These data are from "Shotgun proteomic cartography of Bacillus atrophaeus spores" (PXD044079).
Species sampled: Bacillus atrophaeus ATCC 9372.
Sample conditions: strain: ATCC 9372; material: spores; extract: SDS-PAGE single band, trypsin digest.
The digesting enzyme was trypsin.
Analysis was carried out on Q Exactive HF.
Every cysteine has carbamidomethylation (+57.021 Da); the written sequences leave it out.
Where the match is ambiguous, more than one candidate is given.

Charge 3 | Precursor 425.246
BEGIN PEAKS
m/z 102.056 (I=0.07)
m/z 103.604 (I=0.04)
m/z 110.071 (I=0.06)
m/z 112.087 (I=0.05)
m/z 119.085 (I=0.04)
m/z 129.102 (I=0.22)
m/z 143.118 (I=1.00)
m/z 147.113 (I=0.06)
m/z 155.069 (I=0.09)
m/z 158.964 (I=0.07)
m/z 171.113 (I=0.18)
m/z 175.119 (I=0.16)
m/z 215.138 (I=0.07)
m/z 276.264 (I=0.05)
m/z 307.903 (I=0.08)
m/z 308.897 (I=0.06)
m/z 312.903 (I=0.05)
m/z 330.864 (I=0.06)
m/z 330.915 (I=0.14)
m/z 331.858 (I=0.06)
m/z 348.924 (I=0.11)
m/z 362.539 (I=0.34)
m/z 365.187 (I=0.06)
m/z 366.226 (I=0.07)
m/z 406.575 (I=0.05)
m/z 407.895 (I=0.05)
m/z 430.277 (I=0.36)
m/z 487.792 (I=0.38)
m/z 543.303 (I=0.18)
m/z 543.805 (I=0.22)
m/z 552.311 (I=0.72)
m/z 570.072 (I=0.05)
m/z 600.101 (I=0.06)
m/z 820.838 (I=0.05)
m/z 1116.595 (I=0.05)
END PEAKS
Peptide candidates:
  GLEDKTVTVRR - 99%
Theoretical neutral mass: 1272.7150 Da
Explained intensity: 63%
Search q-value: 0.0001
Source protein: Lyase (BATR1942_08790, A0ABM5LXT6)
Position in protein: 273-283
Species: Bacillus atrophaeus
Residues the ladder does not order: G1-L2, T6-R10
Interpreted peaks: 143.118 [a2], 552.311 [y9^2], 487.792 [y8^2], 430.277 [y7^2], 543.805 [y9-H2O^2 13C], 543.303 [y9-H2O^2], 171.113 [b2], 175.119 [y1], 366.226 [y6^2], 102.056 [immonium E], 112.087 [immonium R-NH3]